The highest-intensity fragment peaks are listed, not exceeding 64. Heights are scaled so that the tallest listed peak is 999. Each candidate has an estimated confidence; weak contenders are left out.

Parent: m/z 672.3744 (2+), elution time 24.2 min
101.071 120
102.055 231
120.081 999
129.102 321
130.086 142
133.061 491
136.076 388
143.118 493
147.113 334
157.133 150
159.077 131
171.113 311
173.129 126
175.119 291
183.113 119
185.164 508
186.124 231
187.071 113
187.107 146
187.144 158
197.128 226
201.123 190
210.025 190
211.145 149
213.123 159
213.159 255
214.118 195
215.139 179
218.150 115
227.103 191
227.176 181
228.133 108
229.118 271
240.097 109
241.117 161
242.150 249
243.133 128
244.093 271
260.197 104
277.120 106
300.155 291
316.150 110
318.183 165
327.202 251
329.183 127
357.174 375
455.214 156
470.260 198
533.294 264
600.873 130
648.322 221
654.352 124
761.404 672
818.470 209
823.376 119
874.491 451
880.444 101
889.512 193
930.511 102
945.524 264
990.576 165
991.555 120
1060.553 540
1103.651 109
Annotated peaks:
E immonium	102.06
y1-H2O	129.10
y1-NH3	130.09
a2	143.12
y1	147.11
b2	171.11
int IDA	300.16
y6-NH3^2	316.15
b5	470.26
y5	533.29
y6	648.32
y7	761.40
y8	874.49
y9	945.52
y10	1060.55
First choice: GIIDAILDGSIEK
Chance of being right: 98%
Modified residues: none; Precursor error: -0.1 ppm; Matched intensity: 33%; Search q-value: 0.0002; Observed mass: 1342.734 Da

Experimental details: Sample origin: Vibrio cholerae O1 biovar El Tor str. N16961. Membrane fractions of Vibrio cholerae wild type, a glpG deletion mutant and an rssP insertion mutant were compared by label-free proteomics. The aim was to find proteins that need the rhomboid proteases GlpG or RssP for membrane localization. The sample: strain: N16961; material: membrane fraction; fraction: gel band 10. Proteins were digested with trypsin. Spectra from Orbitrap Fusion Lumos.